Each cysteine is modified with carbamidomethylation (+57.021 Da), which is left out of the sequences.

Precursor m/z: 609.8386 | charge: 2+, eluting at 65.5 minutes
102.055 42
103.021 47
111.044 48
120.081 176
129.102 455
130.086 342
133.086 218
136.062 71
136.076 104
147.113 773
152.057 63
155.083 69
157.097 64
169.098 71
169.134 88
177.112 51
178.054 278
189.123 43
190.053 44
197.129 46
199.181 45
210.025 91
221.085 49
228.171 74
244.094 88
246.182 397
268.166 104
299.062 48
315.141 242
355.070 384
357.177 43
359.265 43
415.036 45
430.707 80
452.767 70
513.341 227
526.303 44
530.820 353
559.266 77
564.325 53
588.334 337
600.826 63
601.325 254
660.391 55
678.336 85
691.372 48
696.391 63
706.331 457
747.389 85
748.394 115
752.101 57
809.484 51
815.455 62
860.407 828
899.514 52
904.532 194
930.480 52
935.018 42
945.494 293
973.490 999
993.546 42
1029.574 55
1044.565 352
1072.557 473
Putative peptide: [Carbamyl]-DRPFFPGLVK
ID confidence: leaning, 75%
Explained peaks:
102.055 42 unassigned
103.021 47 unassigned
111.044 48 unassigned
120.081 176 imm(F)
129.102 455 y1-H2O
130.086 342 y1-NH3
133.086 218 unassigned
136.062 71 unassigned
136.076 104 unassigned
147.113 773 y1
152.057 63 unassigned
155.083 69 int. PG
157.097 64 unassigned
169.098 71 unassigned
169.134 88 unassigned
177.112 51 unassigned
178.054 278 unassigned
189.123 43 unassigned
190.053 44 unassigned
197.129 46 unassigned
199.181 45 unassigned
210.025 91 unassigned
221.085 49 unassigned
228.171 74 y2-H2O
244.094 88 unassigned
246.182 397 y2
268.166 104 int. PGL
299.062 48 unassigned
315.141 242 b2
355.070 384 unassigned
357.177 43 unassigned
359.265 43 y3
415.036 45 unassigned
430.707 80 b7^2+
452.767 70 y8^2+
513.341 227 y5
526.303 44 unassigned
530.820 353 y9^2+
559.266 77 b4
564.325 53 unassigned
588.334 337 unassigned
600.826 63 precursor-H2O^2+
601.325 254 precursor-NH3^2+
660.391 55 unassigned
678.336 85 a5
691.372 48 unassigned
696.391 63 unassigned
706.331 457 b5
747.389 85 unassigned
748.394 115 unassigned
752.101 57 unassigned
809.484 51 unassigned
815.455 62 unassigned
860.407 828 b7
899.514 52 unassigned
904.532 194 y8
930.480 52 unassigned
935.018 42 unassigned
945.494 293 a8
973.490 999 b8
993.546 42 unassigned
1029.574 55 unassigned
1044.565 352 a9
1072.557 473 b9

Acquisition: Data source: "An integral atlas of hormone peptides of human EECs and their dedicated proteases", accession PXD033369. The analysed material came from Homo sapiens. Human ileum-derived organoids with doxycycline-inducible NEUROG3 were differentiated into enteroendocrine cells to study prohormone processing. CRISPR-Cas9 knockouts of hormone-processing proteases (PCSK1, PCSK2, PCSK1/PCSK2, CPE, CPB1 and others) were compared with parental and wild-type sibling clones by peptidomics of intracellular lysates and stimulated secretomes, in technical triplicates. Enzymatic digestion was performed using trypsin. The spectra were recorded on Orbitrap Exploris 480.